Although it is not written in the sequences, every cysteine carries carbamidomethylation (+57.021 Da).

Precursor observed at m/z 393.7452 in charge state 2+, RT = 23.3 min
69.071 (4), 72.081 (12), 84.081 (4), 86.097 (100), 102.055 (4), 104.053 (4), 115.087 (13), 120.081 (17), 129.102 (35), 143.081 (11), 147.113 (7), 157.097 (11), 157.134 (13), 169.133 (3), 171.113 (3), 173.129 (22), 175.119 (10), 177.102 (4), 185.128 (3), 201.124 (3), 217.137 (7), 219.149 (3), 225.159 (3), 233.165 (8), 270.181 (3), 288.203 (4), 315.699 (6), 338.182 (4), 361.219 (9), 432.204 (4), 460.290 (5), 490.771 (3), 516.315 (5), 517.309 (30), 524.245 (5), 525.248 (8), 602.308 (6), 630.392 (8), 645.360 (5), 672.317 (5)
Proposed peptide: GVIGVVSR
Match confidence: very strong, 99%
Also possible: none found
Elemental formula: C34H63N11O10
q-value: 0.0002
Measured neutral mass: 785.476 Da
Residues whose order the peaks leave open: G1-V2, V6-S7
Matched peaks:
- 72.081: imm(V)
- 86.097: imm(L/I)
- 129.102: a2
- 157.097: b2
- 171.113: internal IG
- 175.119: y1
- 270.181: b3
- 315.699: y6++
- 361.219: y3
- 460.290: y4
- 517.309: y5
- 630.392: y6

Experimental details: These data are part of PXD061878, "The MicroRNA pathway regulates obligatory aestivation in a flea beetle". The sample derives from Psylliodes chrysocephalus. Conditions of this sample: material: whole body, adult females (pool of 4). Digestion of the proteins employed trypsin. Instrument: Q Exactive; fragmentation: HCD.